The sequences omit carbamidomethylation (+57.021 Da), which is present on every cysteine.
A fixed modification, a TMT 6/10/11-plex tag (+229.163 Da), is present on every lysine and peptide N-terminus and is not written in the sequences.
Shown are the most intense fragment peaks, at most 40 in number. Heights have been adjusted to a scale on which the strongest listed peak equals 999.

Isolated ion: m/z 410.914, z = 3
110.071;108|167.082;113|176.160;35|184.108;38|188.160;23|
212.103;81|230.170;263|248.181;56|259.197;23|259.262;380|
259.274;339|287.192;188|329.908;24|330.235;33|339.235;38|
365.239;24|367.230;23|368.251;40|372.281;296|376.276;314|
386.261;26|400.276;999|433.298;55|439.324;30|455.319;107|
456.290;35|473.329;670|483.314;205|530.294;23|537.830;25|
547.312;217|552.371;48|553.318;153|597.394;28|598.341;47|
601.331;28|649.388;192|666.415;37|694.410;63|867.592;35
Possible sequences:
1. GLM(ox)PNPK	99%
Mods: oxidation on M3 | Chemical formula: C49[13C]8H97N11[15N]2O14S | Calculated monoisotopic mass: 1229.7208 Da | Share of listed intensity explained: 64% | Bonds covered: 5 of 6 | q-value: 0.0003 | Source protein: Large ribosomal subunit protein uL1 (rplA, Q06797) | Residues: 135-141 | Organism: Bacillus subtilis | Observed mass: 1229.720 Da | Order not fixed by the main ion series: P4-N5
Fragment assignments:
376.276  y(1)
473.329  y(2)
287.192  b(1)
400.276  b(2)
547.312  b(3)
455.319  y(2)-H2O
666.415  y(4)-H2O
483.314  b(3)-CH4SO
694.410  b(5)-CH4SO
259.197  a(1)
372.281  a(2)
184.108  internal PN-CO
212.103  internal PN
230.170  cleaved tag

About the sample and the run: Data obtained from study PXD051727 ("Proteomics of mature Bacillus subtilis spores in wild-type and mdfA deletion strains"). Sampled organism(s): Bacillus subtilis PY79. Sample conditions: strain: PY79; material: mature spores; extract: high pH reversed-phase peptide fraction; fraction: 5. The protein sample was treated with trypsin for digestion. The experiment used Orbitrap Fusion as its mass spectrometer.